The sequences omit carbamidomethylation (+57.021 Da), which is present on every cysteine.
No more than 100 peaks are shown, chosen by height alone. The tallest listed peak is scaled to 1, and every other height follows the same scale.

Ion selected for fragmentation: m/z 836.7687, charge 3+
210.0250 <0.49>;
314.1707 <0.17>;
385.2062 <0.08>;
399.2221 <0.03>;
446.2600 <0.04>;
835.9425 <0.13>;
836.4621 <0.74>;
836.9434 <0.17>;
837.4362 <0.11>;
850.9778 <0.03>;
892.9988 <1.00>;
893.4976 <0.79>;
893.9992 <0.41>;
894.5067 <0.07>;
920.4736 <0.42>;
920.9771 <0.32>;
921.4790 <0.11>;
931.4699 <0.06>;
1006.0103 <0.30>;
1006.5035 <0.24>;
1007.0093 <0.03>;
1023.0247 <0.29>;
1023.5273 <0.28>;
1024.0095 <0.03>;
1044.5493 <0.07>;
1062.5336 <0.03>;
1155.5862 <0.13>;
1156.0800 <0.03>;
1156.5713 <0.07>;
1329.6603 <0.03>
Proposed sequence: VVDALGNPIDGKGPLGNTQTDAVEK
Probability: 90%
Mods: none | Calculated mass: 2507.2867 Da | Precursor error: -1.0 ppm | Bond coverage: 7 of 24 | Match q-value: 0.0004 | Organism: Pseudomonas putida | Residues the ladder does not order: G6-N7, P8-K12, G13-D21, A22-K25
Identified fragments:
446.2600: y4
1329.6603: y13
920.4736: y18²⁺
1006.0103: y20²⁺
1155.5862: y23²⁺
314.1707: b3
385.2062: b4
1023.0247: b21-H2O²⁺
399.2221: internal VDAL
920.9771: y18²⁺ 13C
921.4790: y18²⁺ 13C2
1006.5035: y20²⁺ 13C
1007.0093: y20²⁺ 13C2
1023.5273: b21-H2O²⁺ 13C
1156.0800: y23²⁺ 13C

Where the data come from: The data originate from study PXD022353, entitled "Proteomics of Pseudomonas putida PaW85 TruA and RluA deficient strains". The biological source of the sample is Pseudomonas putida KT2440. Experimental condition: strain: PaW85 (KT2440 isogenic); material: whole cells; genotype: wild type; medium: M9 glucose + casamino acids; time: mid-log phase. The digest was prepared with trypsin. Source instrument: LTQ Orbitrap XL.